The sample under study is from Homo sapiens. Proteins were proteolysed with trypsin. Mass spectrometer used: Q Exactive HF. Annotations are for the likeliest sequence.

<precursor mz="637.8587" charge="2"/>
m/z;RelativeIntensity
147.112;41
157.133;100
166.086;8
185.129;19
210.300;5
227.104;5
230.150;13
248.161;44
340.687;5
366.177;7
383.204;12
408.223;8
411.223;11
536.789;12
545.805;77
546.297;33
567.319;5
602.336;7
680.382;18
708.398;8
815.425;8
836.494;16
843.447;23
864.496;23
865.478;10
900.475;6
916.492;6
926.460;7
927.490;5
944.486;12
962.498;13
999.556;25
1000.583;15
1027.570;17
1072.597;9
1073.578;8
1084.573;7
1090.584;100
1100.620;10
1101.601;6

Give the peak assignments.
y9 (1090.584), a2 (157.133), y9^2 (545.805), y2 (248.161), y1 (147.112), b8 (864.496), b2 (185.129), b9 (1027.570), y2-H2O (230.150), int(PER) (383.204), y9-H2O^2 (536.789), b4 (411.223), y9-H2O (1072.597), y6 (708.398), y9-NH3 (1073.578), y10^2 (602.336), b5 (567.319), int(PE) (227.104)

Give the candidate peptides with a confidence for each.
ALPERPSLYTK, 99%

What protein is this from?
Prostate-specific antigen (KLK3, P07288), residues 235 to 245.

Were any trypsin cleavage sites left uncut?
None were missed.

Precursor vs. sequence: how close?
Calculation gives m/z 637.8588, hence an error of -0.1 ppm.

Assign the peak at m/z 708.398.
m/z: 708.398 | Ion: y6 | Description: the last 6 residues (PSLYTK), charge 1+